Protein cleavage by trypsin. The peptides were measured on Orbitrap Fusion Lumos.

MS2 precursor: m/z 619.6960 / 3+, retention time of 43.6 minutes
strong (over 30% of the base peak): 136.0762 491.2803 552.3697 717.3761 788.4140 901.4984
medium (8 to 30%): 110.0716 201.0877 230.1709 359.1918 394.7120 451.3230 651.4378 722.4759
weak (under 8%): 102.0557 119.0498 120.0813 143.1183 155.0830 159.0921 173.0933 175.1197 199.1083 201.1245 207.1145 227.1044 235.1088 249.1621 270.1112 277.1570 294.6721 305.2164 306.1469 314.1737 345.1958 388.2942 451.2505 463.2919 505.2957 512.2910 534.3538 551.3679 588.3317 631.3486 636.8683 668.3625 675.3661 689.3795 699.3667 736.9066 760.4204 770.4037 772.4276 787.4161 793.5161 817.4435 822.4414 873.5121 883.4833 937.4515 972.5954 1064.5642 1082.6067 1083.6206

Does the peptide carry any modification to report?
Yes, the following: a TMTpro tag on the N-terminus and a TMTpro tag on K12.

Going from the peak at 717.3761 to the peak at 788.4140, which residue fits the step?
gap=71.0379; residue=alanine (A); residue mass=71.0371

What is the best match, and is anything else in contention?
[TMTpro]-GEPEALYAAVTK[TMTpro] (almost certain, 99%)

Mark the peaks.
102.0557	immonium E
136.0762	immonium Y
173.0933	internal EA-CO
199.1083	internal EP-CO
201.0877	internal EA
201.1245	internal VT
207.1145	internal YA-CO
227.1044	internal EP
235.1088	internal YA
249.1621	internal LY-CO
277.1570	internal LY
305.2164	intact tag
306.1469	internal YAA
314.1737	internal EAL
451.3230	y1
491.2803	b2
534.3538	y2-H2O
552.3697	y2
588.3317	b3
651.4378	y3
689.3795	a4
699.3667	b4-H2O
717.3761	b4
722.4759	y4
760.4204	a5
770.4037	b5-H2O
788.4140	b5
793.5161	y5
883.4833	b6-H2O
901.4984	b6
1064.5642	b7

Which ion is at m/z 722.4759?
m/z 722.4759 is identified as y4, representing the last 4 residues (AVTK), charge 1+.

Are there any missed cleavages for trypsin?
No.

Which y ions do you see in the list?
y1, y2, y3, y4 and y5.